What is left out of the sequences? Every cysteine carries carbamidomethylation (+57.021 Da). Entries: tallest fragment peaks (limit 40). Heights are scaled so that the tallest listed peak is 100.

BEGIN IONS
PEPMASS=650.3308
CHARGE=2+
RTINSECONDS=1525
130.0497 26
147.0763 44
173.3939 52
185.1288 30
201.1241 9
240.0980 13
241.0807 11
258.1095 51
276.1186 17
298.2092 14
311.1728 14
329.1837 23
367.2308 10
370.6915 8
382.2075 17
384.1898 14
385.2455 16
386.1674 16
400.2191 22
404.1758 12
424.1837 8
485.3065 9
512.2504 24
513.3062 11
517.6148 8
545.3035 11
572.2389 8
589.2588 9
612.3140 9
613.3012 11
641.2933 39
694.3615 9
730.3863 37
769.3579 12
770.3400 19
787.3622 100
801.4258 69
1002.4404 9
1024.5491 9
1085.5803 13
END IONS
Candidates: {"LAISQPTGGAQEQ": 0.99}
Modified residues: none
Chemical formula: C54H90N16O21
Calculated monoisotopic mass: 1298.6466 Da
Error: +0.3 ppm
Share of listed intensity explained: 63%
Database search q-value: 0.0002
Protein's organism: Ferrimicrobium acidiphilum
Observed mass: 1298.647 Da
Order not fixed by the main ion series: L1-A2, P6-T7, G8-A10
What each peak is:
130.0497	y1-NH3
147.0763	y1
185.1288	b2
201.1241	internal IS
258.1095	y2-H2O
276.1186	y2
298.2092	b3
311.1728	internal ISQ-H2O
329.1837	internal ISQ
367.2308	b4-H2O
384.1898	internal QPTG
385.2455	b4
386.1674	y3-H2O
400.2191	internal AISQ
404.1758	y3
485.3065	a5
512.2504	internal PTGGAQ
513.3062	b5
572.2389	y6-NH3
589.2588	y6
769.3579	y8-H2O
770.3400	y8-NH3
787.3622	y8
1002.4404	y10
1024.5491	b11

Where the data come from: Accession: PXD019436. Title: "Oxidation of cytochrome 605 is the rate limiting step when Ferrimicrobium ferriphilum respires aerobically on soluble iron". Sample: Ferrimicrobium acidiphilum DSM 19497. Cleavage enzyme: trypsin. These are HCD spectra acquired on Orbitrap Fusion.